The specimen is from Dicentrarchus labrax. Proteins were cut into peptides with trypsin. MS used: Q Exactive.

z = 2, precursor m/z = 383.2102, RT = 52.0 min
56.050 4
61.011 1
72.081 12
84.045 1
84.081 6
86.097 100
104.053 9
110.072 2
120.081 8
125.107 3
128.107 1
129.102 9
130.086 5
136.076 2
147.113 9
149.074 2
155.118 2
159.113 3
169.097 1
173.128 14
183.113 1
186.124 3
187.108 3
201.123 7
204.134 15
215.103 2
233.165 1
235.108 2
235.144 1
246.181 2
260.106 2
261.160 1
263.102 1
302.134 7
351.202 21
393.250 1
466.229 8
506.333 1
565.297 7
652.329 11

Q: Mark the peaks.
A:
imm L/I 86.097
y3 351.202
y2 204.134
a2 173.128
imm V 72.081
y6 652.329
y1-H2O 129.102
y1 147.113
y4 466.229
imm F 120.081
b2 201.123
internal-SVD 302.134
y5 565.297
imm K-NH3 84.081
y1-NH3 130.086
y2-NH3 187.108
y2-H2O 186.124
internal-DF-CO 235.108
internal-VD 215.103
internal-DF 263.102
b2-H2O 183.113

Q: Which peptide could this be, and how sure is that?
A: LSVDFGK
Certainty: near certain, 99%